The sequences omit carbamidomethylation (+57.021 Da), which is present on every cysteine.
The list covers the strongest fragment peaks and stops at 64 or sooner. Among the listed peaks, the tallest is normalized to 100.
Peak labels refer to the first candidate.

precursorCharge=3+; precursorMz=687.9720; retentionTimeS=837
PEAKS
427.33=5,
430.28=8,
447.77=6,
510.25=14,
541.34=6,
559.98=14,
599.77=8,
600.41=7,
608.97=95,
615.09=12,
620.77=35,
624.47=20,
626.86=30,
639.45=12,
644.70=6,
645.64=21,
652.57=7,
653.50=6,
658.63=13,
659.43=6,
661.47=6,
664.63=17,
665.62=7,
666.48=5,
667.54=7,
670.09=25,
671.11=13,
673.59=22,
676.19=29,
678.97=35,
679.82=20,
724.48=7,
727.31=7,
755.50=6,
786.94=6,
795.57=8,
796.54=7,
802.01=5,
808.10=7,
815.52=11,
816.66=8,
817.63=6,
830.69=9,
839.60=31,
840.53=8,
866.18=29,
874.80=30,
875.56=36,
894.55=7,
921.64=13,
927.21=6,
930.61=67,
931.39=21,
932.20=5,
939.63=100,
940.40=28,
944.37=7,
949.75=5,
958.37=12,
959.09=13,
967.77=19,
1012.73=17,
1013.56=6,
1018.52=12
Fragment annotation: y(4) at 430.28, y(8) at 815.52, y(9) +E at 944.37, y(12)++ +QE(+37.95)V at 670.09, y(13)++ +D at 727.31, y(15)++ +SH at 839.60, y(16)++ +A at 874.80, y(17)++ +E at 939.63, y(17)+++ at 626.86, y(18)+++ +I at 664.63, b(7) at 724.48, b(9)++ +QE(+37.95) at 510.25, b(11)++ +VE at 624.47, b(18)++ at 958.37, b(10)++ or y(15)+++ at 559.98
Best hit: AIEASHDQEVEGVTQPGEK + a calcium ion in place of two protons (+37.947 Da) (site open)
Confidence in the match: very likely
Protein's organism: Trypanosoma brucei

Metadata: Material from Trypanosoma brucei brucei TREU927 was analysed. Sample details: strain: TREU927; material: affinity-purified mitoribosomal small subunit assembly intermediate. Enzyme: trypsin. Spectra were acquired on LTQ Orbitrap Elite. Fragment masses are of low resolution, good to about 0.5 m/z.